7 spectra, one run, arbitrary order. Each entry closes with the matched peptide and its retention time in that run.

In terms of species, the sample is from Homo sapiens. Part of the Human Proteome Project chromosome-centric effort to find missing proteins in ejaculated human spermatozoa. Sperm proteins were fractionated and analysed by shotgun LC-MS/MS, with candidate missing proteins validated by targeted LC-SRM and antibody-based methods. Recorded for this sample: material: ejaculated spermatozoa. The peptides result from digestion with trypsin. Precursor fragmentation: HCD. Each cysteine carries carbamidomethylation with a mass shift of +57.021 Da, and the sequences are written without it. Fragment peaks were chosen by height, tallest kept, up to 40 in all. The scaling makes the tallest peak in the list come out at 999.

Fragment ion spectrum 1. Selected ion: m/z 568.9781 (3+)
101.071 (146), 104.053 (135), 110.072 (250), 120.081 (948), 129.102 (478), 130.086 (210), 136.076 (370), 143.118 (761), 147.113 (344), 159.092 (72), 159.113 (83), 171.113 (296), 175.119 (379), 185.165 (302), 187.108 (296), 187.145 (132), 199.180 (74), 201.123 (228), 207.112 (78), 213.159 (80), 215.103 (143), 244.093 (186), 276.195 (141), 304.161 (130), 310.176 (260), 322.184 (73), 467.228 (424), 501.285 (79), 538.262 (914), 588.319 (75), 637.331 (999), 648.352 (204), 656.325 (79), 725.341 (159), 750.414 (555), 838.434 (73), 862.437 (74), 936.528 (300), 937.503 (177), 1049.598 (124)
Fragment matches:
175.12: y1
304.16: y2
467.23: y3
538.26: y4
637.33: y5
750.41: y6
1049.60: y9
171.11: b2
656.33: b6
838.43: b8-H2O
937.50: b9-H2O
143.12: a2
159.11: internal SV-CO
185.17: internal VL-CO
187.11: internal SV
201.12: internal LS
213.16: internal VL
244.09: internal DQ
101.07: Q immonium
136.08: Y immonium
Suggested sequence: GLEDQLLSVLVAYER 99%
Elution time: 427.3 minutes

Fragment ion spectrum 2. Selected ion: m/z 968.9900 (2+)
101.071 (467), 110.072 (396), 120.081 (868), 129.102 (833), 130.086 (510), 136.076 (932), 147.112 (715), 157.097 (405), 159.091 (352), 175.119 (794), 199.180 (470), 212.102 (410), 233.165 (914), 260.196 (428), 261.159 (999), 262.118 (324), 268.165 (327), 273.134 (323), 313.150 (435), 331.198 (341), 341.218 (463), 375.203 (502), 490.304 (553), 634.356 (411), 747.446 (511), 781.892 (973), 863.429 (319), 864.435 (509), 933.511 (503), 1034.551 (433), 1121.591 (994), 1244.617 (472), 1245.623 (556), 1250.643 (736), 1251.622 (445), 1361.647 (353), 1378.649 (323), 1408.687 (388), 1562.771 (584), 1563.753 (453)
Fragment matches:
147.11: y1
260.20: y2
490.30: y4
634.36: y6
747.45: y7
933.51: y9
1034.55: y10
1121.59: y11
1250.64: y12
1562.77: y15
781.89: y15++
261.16: b2
375.20: b3
129.10: y1-H2O
130.09: y1-NH3
1361.65: y13-NH3
233.17: a2
212.10: internal NP
262.12: internal FN
313.15: internal PSQ
101.07: Q immonium
120.08: F immonium
Suggested sequence: IFNPSQESTADLSGMVLK 99%
Elution time: 322.4 minutes

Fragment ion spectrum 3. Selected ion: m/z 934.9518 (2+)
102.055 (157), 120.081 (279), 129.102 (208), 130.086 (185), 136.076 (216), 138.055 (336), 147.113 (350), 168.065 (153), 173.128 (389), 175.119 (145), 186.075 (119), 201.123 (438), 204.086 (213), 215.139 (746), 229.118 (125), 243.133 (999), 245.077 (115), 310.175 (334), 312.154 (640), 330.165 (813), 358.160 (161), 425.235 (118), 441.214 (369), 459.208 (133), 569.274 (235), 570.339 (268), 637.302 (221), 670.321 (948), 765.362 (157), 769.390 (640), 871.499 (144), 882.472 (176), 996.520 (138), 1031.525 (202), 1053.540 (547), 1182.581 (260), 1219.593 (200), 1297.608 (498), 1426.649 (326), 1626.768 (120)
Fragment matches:
147.11: y1
310.18: y2
441.21: y3
569.27: y4
670.32: y5
769.39: y6
882.47: y7
996.52: y8
1053.54: y9
1182.58: y10
1297.61: y11
1426.65: y12
1626.77: y14
243.13: b2
330.17: b3
129.10: y1-H2O
130.09: y1-NH3
312.15: b3-H2O
425.24: b4-H2O
215.14: a2
173.13: internal SL-CO
201.12: internal SL
245.08: internal ED
358.16: internal LED
459.21: internal ESLE
102.06: E immonium
136.08: Y immonium
Suggested sequence: IESLEDEGNIVTQMYK 99%
Elution time: 309.0 minutes

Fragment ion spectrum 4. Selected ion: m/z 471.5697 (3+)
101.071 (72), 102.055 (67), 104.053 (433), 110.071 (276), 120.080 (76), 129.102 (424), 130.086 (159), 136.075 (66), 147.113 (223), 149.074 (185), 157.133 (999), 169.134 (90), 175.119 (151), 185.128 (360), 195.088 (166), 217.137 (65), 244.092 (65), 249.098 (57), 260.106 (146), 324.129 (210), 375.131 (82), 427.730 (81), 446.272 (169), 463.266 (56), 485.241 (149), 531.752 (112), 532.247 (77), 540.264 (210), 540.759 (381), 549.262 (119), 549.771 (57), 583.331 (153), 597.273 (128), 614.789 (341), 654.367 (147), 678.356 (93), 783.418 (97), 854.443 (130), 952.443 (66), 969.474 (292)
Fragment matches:
147.11: y1
446.27: y4
583.33: y5
654.37: y6
854.44: y8
427.73: y8++
969.47: y9
485.24: y9++
614.79: y11++
185.13: b2
129.10: y1-H2O
130.09: y1-NH3
952.44: y9-NH3
540.26: y10-H2O++
540.76: y10-NH3++
157.13: a2
195.09: internal HG
244.09: internal QD
260.11: internal MQ
375.13: internal MQD
101.07: Q immonium
102.06: E immonium
104.05: M immonium
110.07: H immonium
Suggested sequence: ALMQDAEAHGNKK 99%
Elution time: 58.1 minutes

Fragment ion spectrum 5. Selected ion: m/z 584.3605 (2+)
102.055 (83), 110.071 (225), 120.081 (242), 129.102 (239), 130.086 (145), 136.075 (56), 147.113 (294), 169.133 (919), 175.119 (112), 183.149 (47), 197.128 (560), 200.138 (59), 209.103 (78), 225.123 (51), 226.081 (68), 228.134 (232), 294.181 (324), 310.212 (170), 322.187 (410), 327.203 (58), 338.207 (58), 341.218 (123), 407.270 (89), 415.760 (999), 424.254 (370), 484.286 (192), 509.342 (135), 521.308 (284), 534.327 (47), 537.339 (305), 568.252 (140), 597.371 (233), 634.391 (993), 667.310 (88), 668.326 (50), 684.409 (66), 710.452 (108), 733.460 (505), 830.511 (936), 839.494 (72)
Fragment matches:
147.11: y1
294.18: y2
521.31: y4
634.39: y5
733.46: y6
830.51: y7
415.76: y7++
225.12: b2
338.21: b3
534.33: b5
129.10: y1-H2O
130.09: y1-NH3
197.13: a2
310.21: a3
200.14: internal LN-CO
228.13: internal LN
327.20: internal VLN
341.22: internal LNI
424.25: internal PVLN
537.34: internal PVLNI
684.41: internal PVLNIF
120.08: F immonium
Suggested sequence: [Gln->pyro-Glu]-QILPVLNIFK 99%
Elution time: 454.7 minutes

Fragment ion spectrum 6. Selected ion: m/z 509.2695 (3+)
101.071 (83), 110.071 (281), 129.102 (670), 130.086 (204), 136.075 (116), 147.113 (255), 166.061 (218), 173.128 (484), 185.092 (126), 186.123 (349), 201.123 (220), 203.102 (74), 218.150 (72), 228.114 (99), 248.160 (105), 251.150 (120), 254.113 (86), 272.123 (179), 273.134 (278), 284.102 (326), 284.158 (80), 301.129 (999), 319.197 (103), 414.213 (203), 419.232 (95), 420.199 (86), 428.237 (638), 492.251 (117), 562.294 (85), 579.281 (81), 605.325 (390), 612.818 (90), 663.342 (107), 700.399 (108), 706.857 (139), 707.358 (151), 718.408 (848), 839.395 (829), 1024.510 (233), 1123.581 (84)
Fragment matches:
147.11: y1
218.15: y2
319.20: y3
579.28: y5
839.40: y7
420.20: y7++
1024.51: y9
1123.58: y10
562.29: y10++
612.82: y11++
663.34: y12++
706.86: y13++
201.12: b2
129.10: y1-H2O
130.09: y1-NH3
284.16: b3-H2O
173.13: a2
136.08: Y immonium
707.36: y13++ 13C
Suggested sequence: ISTTVGKPYMETAK 99%
Elution time: 142.9 minutes

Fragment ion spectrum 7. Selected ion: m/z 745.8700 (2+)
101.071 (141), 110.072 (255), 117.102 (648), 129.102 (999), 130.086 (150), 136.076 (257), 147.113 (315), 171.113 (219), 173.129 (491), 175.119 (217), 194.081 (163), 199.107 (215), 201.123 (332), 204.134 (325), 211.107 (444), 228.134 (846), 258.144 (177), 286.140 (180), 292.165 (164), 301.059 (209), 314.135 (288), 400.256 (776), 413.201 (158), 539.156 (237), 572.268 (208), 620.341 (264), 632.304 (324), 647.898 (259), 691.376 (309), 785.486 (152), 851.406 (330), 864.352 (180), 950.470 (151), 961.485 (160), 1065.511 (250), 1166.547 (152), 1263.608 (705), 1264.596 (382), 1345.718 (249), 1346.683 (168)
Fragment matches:
147.11: y1
204.13: y2
400.26: y4
620.34: y6
691.38: y7
851.41: y8
950.47: y9
1065.51: y10
1166.55: y11
1263.61: y12
632.30: y12++
228.13: b2
129.10: y1-H2O
130.09: y1-NH3
211.11: b2-NH3
171.11: internal PT-CO
199.11: internal PT
314.14: internal PTN[Deamidated]
413.20: internal PTN[Deamidated]V
101.07: Q immonium
136.08: Y immonium
Suggested sequence: VQPTN[Deamidated]VCAGYPVGK 99%
Elution time: 172.0 minutes